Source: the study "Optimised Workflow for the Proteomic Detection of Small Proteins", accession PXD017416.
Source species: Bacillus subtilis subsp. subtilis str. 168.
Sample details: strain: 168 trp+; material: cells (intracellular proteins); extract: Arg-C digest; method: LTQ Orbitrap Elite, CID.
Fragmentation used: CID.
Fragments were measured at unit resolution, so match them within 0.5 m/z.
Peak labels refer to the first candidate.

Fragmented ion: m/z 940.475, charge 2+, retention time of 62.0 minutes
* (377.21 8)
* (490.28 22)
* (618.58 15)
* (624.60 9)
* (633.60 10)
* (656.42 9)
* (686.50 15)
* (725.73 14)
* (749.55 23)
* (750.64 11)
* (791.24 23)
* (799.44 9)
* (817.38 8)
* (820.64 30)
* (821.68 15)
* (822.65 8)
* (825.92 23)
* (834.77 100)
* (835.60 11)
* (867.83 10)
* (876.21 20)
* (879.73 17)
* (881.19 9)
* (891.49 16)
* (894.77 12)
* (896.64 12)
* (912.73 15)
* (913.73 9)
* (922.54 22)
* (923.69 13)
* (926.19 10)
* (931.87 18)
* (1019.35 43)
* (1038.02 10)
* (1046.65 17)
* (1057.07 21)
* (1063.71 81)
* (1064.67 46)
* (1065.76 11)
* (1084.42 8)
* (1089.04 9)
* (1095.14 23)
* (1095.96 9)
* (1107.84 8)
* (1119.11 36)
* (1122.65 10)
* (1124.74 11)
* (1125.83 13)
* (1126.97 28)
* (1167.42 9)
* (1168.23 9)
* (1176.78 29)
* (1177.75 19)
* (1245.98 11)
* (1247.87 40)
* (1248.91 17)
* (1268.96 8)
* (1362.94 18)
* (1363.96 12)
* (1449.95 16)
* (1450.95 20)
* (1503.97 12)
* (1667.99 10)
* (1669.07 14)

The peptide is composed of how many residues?
Residues: 17.

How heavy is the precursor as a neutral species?
1878.935 Da, obtained as 2 × (m/z − 1.00728).

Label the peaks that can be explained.
618.58: y5; 624.60: y11++; 633.60: b6; 686.50: b7-H2O; 725.73: y13++; 749.55: y6; 750.64: y6 iso1; 791.24: y14++; 820.64: y7; 821.68: y7 iso1; 834.77: y15++; 931.87: precursor-H2O++; 1046.65: y9-NH3; 1063.71: y9; 1064.67: y9 iso1; 1176.78: y10; 1177.75: y10 iso1; 1247.87: y11; 1248.91: y11 iso1; 1362.94: y12; 1363.96: y12 iso1; 1449.95: y13; 1503.97: b14; 1667.99: y15

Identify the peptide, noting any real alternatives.
VISMSDAINEAMKLAMR
Confidence: 99%
Other possibilities: nothing close